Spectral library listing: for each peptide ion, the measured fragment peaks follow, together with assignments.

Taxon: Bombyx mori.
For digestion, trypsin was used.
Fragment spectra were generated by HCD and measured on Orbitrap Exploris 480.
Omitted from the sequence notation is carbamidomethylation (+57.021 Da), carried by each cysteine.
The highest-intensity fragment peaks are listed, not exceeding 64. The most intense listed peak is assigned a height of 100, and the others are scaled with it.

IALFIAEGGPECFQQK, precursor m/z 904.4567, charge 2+
157.1337 <22%> = a2
159.0928 <7%>
169.1339 <7%>
175.1192 <13%>
185.1287 <84%> = b2
197.1298 <5%>
201.1236 <7%>
227.1025 <6%> = internal PE
233.1650 <42%> = internal LF-CO
253.1913 <22%>
256.1676 <5%>
257.1625 <7%> = y2-H2O
257.1995 <6%>
258.1463 <8%> = y2-NH3
261.0928 <6%>
261.1600 <41%> = internal LF
275.1726 <7%> = y2
287.1759 <10%>
298.2130 <94%> = b3
306.1467 <7%>
332.1977 <53%> = internal ALF
361.1978 <6%>
369.2527 <7%>
374.2453 <17%> = internal LFI
385.2190 <14%> = y3-H2O
386.2048 <14%> = y3-NH3
387.1304 <6%>
388.2208 <7%>
400.2617 <10%>
403.2331 <25%> = y3
417.2862 <36%> = a4
436.1666 <6%> = internal CFQ
445.2818 <51%> = b4
452.1829 <5%>
488.3242 <8%>
516.3203 <16%>
530.3723 <6%>
532.2824 <5%>
550.2996 <17%> = y4
645.3702 <7%>
648.3270 <5%>
662.2701 <6%>
710.3306 <26%> = y5
776.3038 <6%>
790.3278 <5%>
800.3909 <9%>
844.4357 <11%>
919.4454 <5%>
931.4669 <10%>
936.4249 <38%> = y7
954.4953 <5%>
976.3865 <8%>
993.4486 <34%> = y8
1033.4407 <9%> = y9-NH3
1050.4701 <82%> = y9
1161.5042 <13%> = y10-H2O
1162.4934 <11%> = y10-NH3
1179.5140 <42%> = y10
1218.6158 <5%>
1233.5275 <8%> = y11-NH3
1250.5498 <100%> = y11
1363.6323 <33%> = y12
1390.6671 <9%>
1510.7048 <11%> = y13
Conf.: very strong, 99%